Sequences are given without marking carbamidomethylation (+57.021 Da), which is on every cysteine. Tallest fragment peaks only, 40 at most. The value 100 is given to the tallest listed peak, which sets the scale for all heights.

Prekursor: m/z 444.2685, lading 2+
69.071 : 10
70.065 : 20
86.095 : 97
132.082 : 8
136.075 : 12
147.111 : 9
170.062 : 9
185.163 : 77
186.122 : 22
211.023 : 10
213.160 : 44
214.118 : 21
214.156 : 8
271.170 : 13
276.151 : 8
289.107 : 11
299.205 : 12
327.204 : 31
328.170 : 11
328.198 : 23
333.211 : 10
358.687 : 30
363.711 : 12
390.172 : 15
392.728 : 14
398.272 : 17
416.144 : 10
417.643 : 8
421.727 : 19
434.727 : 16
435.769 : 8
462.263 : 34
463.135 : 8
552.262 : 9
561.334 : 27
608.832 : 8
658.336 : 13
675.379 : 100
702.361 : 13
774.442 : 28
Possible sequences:
* IVNVSSLR (98%)
Modified residues: none; Error: -1.3 ppm; Share of listed intensity explained: 57%; Cleavages seen: 4 of 7; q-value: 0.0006; From protein: Short-chain dehydrogenase/reductase 2 (L484_022552, W9QUP3); Location: 222-229
Matched peaks: [(86.095, "Imm-L/I"), (185.163, "a2"), (186.122, "internal VN-28"), (213.160, "b2"), (214.118, "internal VN"), (299.205, "a3"), (327.204, "b3"), (462.263, "y4"), (561.334, "y5"), (675.379, "y6"), (774.442, "y7")]

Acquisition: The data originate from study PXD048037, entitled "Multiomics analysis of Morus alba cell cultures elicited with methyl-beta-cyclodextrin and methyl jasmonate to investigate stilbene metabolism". Taxon: Morus alba. The sample: material: suspension culture cells; extract: total protein, phenol extraction, tryptic digest. The proteins underwent trypsin digestion. Instrument: 6550 iFunnel Q-TOF LC/MS (fragmentation by CID).